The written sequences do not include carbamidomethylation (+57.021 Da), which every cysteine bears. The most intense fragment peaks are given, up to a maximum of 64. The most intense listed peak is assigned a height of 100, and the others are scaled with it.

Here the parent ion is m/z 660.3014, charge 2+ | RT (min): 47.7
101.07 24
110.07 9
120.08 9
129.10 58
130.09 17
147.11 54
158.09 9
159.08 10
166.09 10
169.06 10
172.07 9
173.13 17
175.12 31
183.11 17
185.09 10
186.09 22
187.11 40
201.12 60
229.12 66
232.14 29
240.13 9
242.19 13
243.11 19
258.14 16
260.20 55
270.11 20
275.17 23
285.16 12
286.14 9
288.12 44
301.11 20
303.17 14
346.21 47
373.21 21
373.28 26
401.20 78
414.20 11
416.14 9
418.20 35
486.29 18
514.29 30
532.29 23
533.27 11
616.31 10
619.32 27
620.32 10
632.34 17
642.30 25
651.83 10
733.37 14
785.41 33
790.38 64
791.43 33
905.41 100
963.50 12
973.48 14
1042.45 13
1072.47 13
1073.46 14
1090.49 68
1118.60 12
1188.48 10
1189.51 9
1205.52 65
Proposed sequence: IDGQDGNSWAQK via the M+1 peak
Estimated confidence: fairly confident
Elemental formula: C55H83N17O21; Monoisotopic mass: 1317.5949 Da; Matched intensity: 52%; Precursor neutral mass: 1318.588 Da (M+1 peak); Residues whose order the peaks leave open: none
Peak annotations: 101.07 = Q immonium, 129.10 = y1-H2O, 130.09 = y1-NH3, 147.11 = y1, 158.09 = int GQ-CO, 172.07 = int GN, 186.09 = int GQ, 201.12 = a2, 229.12 = b2, 258.14 = a3, 275.17 = y2, 286.14 = b3, 301.11 = int DGQ, 346.21 = y3, 414.20 = b4, 416.14 = int DGQD, 532.29 = y4, 619.32 = y5, 733.37 = y6, 790.38 = y7, 905.41 = y8, 1072.47 = y10-H2O, 1073.46 = y10-NH3, 1090.49 = y10, 1188.48 = y11-NH3, 1205.52 = y11

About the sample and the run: Enzyme used for proteolysis: trypsin. Spectra were acquired by HCD fragmentation; the instrument was Orbitrap Exploris 480.